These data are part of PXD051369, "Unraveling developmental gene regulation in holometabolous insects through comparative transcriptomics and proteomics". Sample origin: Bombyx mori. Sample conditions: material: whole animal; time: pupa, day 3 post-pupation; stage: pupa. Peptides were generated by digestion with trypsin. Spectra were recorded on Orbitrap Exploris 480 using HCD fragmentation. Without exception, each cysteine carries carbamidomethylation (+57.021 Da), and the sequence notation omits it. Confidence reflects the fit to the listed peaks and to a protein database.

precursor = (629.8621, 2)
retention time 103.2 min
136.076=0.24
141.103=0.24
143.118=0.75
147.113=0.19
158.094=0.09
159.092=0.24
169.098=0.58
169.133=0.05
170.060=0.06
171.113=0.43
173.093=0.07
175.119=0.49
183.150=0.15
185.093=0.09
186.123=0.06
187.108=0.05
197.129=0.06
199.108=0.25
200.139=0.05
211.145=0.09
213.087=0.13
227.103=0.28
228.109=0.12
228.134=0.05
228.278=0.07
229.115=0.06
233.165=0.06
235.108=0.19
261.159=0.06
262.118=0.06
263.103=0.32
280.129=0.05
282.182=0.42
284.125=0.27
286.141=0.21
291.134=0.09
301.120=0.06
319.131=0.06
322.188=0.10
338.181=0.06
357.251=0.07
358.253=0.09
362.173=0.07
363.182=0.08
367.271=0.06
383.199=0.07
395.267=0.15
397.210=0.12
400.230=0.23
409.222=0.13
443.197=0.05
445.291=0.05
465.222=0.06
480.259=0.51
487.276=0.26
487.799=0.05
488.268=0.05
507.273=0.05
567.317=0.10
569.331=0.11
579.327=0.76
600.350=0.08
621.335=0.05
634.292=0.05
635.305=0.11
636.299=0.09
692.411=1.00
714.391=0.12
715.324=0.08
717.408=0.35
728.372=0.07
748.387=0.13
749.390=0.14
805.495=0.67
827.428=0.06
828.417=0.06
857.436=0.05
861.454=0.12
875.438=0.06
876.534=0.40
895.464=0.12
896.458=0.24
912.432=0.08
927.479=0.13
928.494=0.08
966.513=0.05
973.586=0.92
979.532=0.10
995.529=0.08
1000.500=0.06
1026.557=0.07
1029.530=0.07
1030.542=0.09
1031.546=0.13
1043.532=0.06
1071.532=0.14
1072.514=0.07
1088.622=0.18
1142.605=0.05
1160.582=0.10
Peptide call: GLDPALLVAAYR, confident
Modified residues: none; Formula: C58H95N15O16; Calculated mass: 1257.7081 Da; Precursor mass error: +1.2 ppm; Matched intensity: 55%
Matched peaks:
imm(Y)	136.076
int PA-CO	141.103
a2	143.118
y1-NH3	158.094
int PA	169.098
b2	171.113
y1	175.119
int DP-CO	185.093
int DP	213.087
int AY	235.108
int PAL	282.182
int DPA	284.125
b3	286.141
y2	338.181
int PALL	395.267
int LDPA	397.210
y3	409.222
y4	480.259
b6	567.317
y5	579.327
y6	692.411
y7	805.495
y8	876.534
y9	973.586
y10	1088.622